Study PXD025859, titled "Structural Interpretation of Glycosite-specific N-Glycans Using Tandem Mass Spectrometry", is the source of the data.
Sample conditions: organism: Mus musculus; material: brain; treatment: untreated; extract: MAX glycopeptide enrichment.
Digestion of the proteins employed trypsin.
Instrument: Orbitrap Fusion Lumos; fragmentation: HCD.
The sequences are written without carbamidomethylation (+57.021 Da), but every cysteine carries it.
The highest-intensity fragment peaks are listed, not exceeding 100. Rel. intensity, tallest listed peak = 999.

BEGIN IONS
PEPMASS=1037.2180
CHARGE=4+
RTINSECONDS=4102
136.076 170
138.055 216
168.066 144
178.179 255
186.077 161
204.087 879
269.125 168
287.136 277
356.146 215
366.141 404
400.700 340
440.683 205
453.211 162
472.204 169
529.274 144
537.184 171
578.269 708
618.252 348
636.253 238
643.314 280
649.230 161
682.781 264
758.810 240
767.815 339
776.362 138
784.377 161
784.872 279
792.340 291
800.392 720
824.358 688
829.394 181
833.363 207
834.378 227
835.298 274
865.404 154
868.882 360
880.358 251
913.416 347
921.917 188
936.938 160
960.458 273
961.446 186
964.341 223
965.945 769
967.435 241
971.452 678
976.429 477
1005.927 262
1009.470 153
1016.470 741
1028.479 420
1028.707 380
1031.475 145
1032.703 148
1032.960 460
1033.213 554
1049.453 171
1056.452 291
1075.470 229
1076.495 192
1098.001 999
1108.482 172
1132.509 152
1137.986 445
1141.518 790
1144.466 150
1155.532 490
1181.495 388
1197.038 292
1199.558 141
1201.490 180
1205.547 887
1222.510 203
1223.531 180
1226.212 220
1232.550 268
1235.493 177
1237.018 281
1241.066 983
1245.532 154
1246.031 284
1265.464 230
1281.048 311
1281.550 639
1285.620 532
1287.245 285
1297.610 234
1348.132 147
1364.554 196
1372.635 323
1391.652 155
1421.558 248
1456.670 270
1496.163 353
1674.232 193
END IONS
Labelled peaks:
529.274,y4
800.392,y7
400.700,y7(2+)
1155.532,y10
578.269,y10(2+)
965.945,y17(2+)
1016.470,y18(2+)
1098.001,y19(2+)
1141.518,y20(2+)
1205.547,y21(2+)
1241.066,y22(2+)
1297.610,y23(2+)
865.404,y23(3+)
1348.132,y24(2+)
1391.652,y25(2+)
1287.245,y35(3+)
287.136,b3
1144.466,b11
1201.490,b12
1364.554,b13
1496.163,b28(2+)
1132.509,y20-18(2+)
1197.038,y21-17(2+)
1232.550,y22-17(2+)
269.125,b3-18
453.211,b5-98
1032.703,parent-18(4+)
1032.960,parent-17(4+)
356.146,int(PEE)
136.076,imm(Y)
1033.213,parent-17(4+) iso1
Peptide candidates:
1. ASQPS(ph)PPAQEAGYSTLAQSYTPDHPSELPEEPSSPQER: 50%
2. ASQPSPPAQEAGY(ph)STLAQSYTPDHPSELPEEPSSPQER: 30%
The peaks do not settle the modification site.
Neutral mass: 4144.843 Da